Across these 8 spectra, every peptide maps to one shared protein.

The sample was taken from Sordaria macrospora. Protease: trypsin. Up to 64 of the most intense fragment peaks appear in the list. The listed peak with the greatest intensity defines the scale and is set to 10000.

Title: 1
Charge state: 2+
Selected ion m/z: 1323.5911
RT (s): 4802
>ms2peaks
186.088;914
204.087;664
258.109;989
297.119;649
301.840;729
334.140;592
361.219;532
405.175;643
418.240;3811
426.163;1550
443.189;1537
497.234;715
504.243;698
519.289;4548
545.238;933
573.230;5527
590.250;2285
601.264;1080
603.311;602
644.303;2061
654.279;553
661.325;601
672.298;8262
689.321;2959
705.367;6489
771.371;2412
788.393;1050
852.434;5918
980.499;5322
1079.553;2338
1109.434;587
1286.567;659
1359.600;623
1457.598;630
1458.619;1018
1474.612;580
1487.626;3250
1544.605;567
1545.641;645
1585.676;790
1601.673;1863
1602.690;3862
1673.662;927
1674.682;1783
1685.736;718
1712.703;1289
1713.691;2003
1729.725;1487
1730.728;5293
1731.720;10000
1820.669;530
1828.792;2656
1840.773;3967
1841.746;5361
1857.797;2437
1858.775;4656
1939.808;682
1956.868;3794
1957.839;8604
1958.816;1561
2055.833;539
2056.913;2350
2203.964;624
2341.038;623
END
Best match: ANAGEFVVQGADC[Glutathione]VQFWTGSVR
How sure: good, 90%
Annotated peaks: y3+ 361.219, y4+ 418.240, y5+ 519.289, y6+ 705.367, y7+ 852.434, y8+ 980.499, y9+ 1079.553, y10+ 1487.626, y11+ 1602.690, y13+ 1730.728, y14+ 1858.775, y15+ 1957.839, y16+ 2056.913, y17+ 2203.964, b2+ 186.088, b5+ 443.189, b6+ 590.250, b7+ 689.321, b8+ 788.393, y13-H2O+ 1712.703, y13-NH3+ 1713.691, y14-H2O+ 1840.773, y14-NH3+ 1841.746, y15-H2O+ 1939.808, b4-NH3+ 297.119, b5-NH3+ 426.163, b6-NH3+ 573.230, b7-NH3+ 672.298, b8-NH3+ 771.371, a7+ 661.325, internal AGE 258.109, internal GEF 334.140, internal AGEF 405.175, y13+ iso1 1731.720

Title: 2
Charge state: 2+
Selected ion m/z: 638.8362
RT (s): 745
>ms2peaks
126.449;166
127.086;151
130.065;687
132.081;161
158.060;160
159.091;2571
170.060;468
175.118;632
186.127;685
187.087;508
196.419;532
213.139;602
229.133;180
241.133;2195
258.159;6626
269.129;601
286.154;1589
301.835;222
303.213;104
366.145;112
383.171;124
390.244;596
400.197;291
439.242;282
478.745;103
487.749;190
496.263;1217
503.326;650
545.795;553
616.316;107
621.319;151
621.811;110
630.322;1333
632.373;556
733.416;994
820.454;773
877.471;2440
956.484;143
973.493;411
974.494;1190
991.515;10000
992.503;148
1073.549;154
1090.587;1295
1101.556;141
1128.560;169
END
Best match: WVNGSTEISKR
How sure: firm, 99%
Annotated peaks: y1+ 175.118, y2+ 303.213, y3+ 390.244, y4+ 503.326, y5+ 632.373, y6+ 733.416, y7+ 820.454, y8+ 877.471, y8++ 439.242, y9+ 991.515, y9++ 496.263, y10+ 1090.587, y10++ 545.795, b2+ 286.154, b3+ 400.197, y9-H2O+ 973.493, y9-NH3+ 974.494, y9-NH3++ 487.749, y10-NH3+ 1073.549, b3-NH3+ 383.171, a2+ 258.159, precursor-NH3++ 630.322, imm W 159.091

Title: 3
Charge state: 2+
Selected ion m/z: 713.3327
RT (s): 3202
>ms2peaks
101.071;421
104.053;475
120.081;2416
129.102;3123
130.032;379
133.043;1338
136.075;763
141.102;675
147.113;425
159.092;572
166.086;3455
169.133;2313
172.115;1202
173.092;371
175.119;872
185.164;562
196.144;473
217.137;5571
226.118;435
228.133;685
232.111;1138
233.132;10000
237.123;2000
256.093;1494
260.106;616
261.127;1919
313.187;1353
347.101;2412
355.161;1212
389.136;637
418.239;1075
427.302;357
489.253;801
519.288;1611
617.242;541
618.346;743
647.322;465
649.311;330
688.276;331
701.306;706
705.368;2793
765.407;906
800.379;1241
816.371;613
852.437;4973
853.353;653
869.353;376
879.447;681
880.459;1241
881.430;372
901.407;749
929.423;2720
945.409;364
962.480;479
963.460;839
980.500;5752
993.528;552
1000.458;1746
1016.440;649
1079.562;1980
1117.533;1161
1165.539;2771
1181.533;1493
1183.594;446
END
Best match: ADC[Carbamidomethyl]VQFWTGSVR
How sure: firm, 99%
Annotated peaks: y1+ 175.119, y4+ 418.239, y5+ 519.288, y6+ 705.368, y7+ 852.437, y8+ 980.500, y9+ 1079.562, b3+ 347.101, y8-H2O+ 962.480, y8-NH3+ 963.460, imm Q 101.071, imm F 120.081, imm C(cam) 133.043, imm W 159.092

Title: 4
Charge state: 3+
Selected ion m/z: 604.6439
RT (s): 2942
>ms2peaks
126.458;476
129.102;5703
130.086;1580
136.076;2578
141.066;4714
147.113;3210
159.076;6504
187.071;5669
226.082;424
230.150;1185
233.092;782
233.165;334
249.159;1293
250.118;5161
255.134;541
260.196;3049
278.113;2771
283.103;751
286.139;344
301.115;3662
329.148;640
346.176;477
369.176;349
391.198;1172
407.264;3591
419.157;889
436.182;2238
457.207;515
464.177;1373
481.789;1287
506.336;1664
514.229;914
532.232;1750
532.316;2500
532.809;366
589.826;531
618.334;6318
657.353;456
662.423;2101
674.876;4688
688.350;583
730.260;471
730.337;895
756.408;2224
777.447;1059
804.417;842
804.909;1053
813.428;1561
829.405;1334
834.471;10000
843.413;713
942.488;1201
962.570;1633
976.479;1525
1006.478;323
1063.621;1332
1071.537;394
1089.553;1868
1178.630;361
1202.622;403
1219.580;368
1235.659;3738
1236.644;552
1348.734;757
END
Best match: GENYIGDTKGDGVVFLK
How sure: firm, 99%
Annotated peaks: y1+ 147.113, y2+ 260.196, y3+ 407.264, y4+ 506.336, y6+ 662.423, y7+ 777.447, y8+ 834.471, y9+ 962.570, y9++ 481.789, y10+ 1063.621, y10++ 532.316, y11+ 1178.630, y11++ 589.826, y12+ 1235.659, y12++ 618.334, y13+ 1348.734, y13++ 674.876, y14++ 756.408, y15++ 813.428, b2+ 187.071, b3+ 301.115, b4+ 464.177, y1-H2O+ 129.102, y1-NH3+ 130.086, y15-H2O++ 804.417, y15-NH3++ 804.909, b3-H2O+ 283.103, a2+ 159.076, a4+ 436.182, internal TK 230.150, internal NY-CO 250.118, internal NY 278.113, internal IGD 286.139, internal GDGV 329.148, internal NYI 391.198, imm Y 136.076

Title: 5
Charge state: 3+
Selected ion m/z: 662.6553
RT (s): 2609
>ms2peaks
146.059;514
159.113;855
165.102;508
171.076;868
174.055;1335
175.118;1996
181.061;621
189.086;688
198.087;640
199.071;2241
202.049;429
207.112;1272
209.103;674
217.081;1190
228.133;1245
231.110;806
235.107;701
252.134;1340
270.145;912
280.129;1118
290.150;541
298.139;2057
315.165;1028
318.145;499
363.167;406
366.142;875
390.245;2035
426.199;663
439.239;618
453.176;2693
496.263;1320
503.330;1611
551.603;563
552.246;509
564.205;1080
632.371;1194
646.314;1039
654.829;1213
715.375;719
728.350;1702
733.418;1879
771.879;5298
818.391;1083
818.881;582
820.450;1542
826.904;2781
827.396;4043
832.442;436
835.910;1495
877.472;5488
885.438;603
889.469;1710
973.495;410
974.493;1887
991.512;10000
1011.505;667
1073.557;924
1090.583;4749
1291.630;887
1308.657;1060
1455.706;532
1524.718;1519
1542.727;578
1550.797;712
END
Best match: ESVQSFW[Dioxidation]VNGSTEISKR
How sure: good, 90%
Annotated peaks: y1+ 175.118, y3+ 390.245, y4+ 503.330, y5+ 632.371, y6+ 733.418, y7+ 820.450, y8+ 877.472, y8++ 439.239, y9+ 991.512, y9++ 496.263, y10+ 1090.583, y11+ 1308.657, y11++ 654.829, y12+ 1455.706, y13++ 771.879, y14++ 835.910, y15++ 885.438, b2+ 217.081, y9-H2O+ 973.495, y9-NH3+ 974.493, y10-NH3+ 1073.557, y11-NH3+ 1291.630, y11-NH3++ 646.314, y14-H2O++ 826.904, y14-NH3++ 827.396, b2-H2O+ 199.071, b3-H2O+ 298.139, b4-H2O+ 426.199, a2+ 189.086, internal SF-CO 207.112, internal VQ 228.133, internal SF 235.107, internal W[Dioxidation]V-CO 290.150, internal SVQ 315.165, internal W[Dioxidation]V 318.145, internal QSF 363.167, internal FW[Dioxidation] 366.142, internal SFW[Dioxidation] 453.176, internal SFW[Dioxidation]V 552.246

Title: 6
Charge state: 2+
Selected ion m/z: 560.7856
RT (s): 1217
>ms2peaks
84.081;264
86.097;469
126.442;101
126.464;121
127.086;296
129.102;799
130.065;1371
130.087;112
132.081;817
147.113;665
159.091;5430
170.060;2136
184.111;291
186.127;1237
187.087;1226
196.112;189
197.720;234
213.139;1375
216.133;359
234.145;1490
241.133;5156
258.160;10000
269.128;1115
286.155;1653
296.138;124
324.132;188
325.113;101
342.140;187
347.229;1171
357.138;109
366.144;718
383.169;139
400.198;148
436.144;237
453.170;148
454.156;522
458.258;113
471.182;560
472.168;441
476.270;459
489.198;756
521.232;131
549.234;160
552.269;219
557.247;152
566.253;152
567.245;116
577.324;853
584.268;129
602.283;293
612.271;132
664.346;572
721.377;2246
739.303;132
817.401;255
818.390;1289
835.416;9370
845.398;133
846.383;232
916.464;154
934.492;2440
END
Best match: WVNGSTEISK
How sure: firm, 99%
Annotated peaks: y1+ 147.113, y2+ 234.145, y3+ 347.229, y4+ 476.270, y5+ 577.324, y6+ 664.346, y7+ 721.377, y8+ 835.416, y9+ 934.492, b2+ 286.155, b3+ 400.198, y1-H2O+ 129.102, y1-NH3+ 130.087, y2-H2O+ 216.133, y4-H2O+ 458.258, y8-H2O+ 817.401, y8-NH3+ 818.390, y9-H2O+ 916.464, b3-NH3+ 383.169, a2+ 258.160, precursor-NH3++ 552.269, imm K-NH3 84.081, imm L/I 86.097, imm W 159.091

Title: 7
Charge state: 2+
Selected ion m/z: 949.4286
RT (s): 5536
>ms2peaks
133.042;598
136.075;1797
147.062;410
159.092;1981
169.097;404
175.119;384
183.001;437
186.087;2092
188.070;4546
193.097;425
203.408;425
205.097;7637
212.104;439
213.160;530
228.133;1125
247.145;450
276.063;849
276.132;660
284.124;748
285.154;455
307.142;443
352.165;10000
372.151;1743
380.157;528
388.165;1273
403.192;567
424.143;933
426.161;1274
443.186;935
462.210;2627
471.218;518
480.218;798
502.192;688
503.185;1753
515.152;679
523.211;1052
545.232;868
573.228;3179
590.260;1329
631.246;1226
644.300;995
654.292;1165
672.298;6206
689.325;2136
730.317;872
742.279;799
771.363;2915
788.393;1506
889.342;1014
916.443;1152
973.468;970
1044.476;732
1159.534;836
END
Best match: ANAGEFVVQGADC[Carbamidomethyl]VQFW
How sure: firm, 98%
Annotated peaks: y1+ 205.097, y2+ 352.165, y3+ 480.218, b2+ 186.087, b5+ 443.186, b6+ 590.260, b7+ 689.325, b8+ 788.393, b9+ 916.443, b10+ 973.468, b12+ 1159.534, y3-H2O+ 462.210, b5-NH3+ 426.161, b6-NH3+ 573.228, b7-NH3+ 672.298, b8-NH3+ 771.363, internal VQ 228.133, internal FV 247.145, internal DC[Carbamidomethyl] 276.063, internal QF 276.132, internal VQG 285.154, internal NAGE 372.151, internal C[Carbamidomethyl]VQ 388.165, imm C(cam) 133.042, imm W 159.092

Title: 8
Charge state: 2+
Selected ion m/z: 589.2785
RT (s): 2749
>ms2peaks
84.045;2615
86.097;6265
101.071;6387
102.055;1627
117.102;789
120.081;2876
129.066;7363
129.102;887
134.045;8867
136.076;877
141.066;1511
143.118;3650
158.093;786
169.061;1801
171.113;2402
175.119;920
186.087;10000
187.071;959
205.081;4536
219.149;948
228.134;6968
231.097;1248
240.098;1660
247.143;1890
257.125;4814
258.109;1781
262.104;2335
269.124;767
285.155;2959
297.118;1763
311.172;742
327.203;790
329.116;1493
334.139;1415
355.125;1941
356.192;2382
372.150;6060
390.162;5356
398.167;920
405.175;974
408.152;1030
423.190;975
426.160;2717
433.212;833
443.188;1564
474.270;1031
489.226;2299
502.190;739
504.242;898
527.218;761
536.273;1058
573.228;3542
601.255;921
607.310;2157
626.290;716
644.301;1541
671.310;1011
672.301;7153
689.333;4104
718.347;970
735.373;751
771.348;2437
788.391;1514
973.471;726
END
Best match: ANAGEFVVQGAD
How sure: firm, 99%
Annotated peaks: y1+ 134.045, y2+ 205.081, y3+ 262.104, y4+ 390.162, y5+ 489.226, y7+ 735.373, b2+ 186.087, b3+ 257.125, b5+ 443.188, b7+ 689.333, b8+ 788.391, b10+ 973.471, y2-H2O+ 187.071, y4-H2O+ 372.150, y7-NH3+ 718.347, b2-NH3+ 169.061, b3-NH3+ 240.098, b4-NH3+ 297.118, b5-NH3+ 426.160, b6-NH3+ 573.228, b7-H2O+ 671.310, b7-NH3+ 672.301, a2+ 158.093, internal AG 129.066, internal FV-CO 219.149, internal VQ 228.134, internal FV 247.143, internal AGE 258.109, internal VQG 285.155, internal VVQ 327.203, internal GEF 334.139, internal VQGA 356.192, internal AGEF 405.175, internal FVVQ 474.270, imm E-H2O 84.045, imm Q 101.071, imm E 102.055, imm F 120.081

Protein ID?
Uncharacterized protein (SMACR_05066, A0A8S8ZZA4).

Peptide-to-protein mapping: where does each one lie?
ESVQSFWVNGSTEISKR (6-22), WVNGSTEISK (12-21), WVNGSTEISKR (12-22), ANAGEFVVQGAD (41-52), ANAGEFVVQGADCVQFW (41-57), ANAGEFVVQGADCVQFWTGSVR (41-62), ADCVQFWTGSVR (51-62), GENYIGDTKGDGVVFLK (64-80).

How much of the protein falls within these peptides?
16% (56 of 345 residues).